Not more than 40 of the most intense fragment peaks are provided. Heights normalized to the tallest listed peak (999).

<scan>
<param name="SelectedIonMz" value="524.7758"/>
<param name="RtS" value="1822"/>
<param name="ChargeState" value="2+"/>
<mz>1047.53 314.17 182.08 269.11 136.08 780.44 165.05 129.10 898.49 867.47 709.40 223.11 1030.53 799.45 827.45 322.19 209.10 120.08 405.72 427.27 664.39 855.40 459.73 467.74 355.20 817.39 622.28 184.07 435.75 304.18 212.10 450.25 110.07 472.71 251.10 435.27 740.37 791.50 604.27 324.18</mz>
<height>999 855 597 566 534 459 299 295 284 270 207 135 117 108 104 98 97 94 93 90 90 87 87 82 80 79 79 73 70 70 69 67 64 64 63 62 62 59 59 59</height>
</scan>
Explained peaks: imm. Y = 136.08, y1 = 182.08, internal NP = 212.10, y2-H2O = 251.10, y2 = 269.11, b7++ = 355.20, b4 = 427.27, y6-H2O = 604.27, y6 = 622.28, b7 = 709.40, b8 = 780.44, b9 = 867.47
Rank 1: IKANPNAASY (very likely)
PTMs: none | Elemental formula: C46H73N13O15 | Calculated monoisotopic mass: 1047.5349 Da | Mass error: +2.0 ppm | Matched intensity: 40% | Backbone bonds with an ion: 4 of 9 | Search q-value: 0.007 | Protein's organism: Homo sapiens | Precursor neutral mass: 1047.537 Da | Residues the ladder does not order: I1-N4, P5-A7

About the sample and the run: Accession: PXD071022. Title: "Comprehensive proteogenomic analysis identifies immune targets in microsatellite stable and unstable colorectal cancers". Taxon: Homo sapiens. The sample: material: primary tumor tissue (colon); clinical group: colorectal adenocarcinoma; extract: HLA class I peptides (W6/32 immunoprecipitation). The peptides under study were measured in the absence of a protease digestion step. Measurements were performed with Orbitrap Ascend as the instrument.